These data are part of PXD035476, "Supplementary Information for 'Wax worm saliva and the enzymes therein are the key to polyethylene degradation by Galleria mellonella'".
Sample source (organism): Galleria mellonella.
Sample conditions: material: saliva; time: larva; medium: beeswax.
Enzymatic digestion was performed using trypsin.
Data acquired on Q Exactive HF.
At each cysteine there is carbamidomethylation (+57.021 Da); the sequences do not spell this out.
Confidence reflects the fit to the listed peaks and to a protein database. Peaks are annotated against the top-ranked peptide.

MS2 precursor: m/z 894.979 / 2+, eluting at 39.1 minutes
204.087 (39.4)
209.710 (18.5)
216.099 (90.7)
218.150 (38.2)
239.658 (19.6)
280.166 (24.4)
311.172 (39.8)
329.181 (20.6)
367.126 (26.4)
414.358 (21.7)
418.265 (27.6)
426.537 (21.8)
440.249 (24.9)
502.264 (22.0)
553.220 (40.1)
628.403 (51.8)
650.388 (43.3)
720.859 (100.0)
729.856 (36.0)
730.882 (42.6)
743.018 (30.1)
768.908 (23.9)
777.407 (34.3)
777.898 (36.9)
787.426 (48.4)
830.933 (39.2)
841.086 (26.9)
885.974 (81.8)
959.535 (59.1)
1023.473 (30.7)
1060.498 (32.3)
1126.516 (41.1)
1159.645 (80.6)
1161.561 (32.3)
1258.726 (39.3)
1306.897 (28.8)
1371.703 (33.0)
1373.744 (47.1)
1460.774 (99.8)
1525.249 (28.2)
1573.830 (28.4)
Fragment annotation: nothing assigned
Peptide: unknown
Precursor neutral mass: 1787.943 Da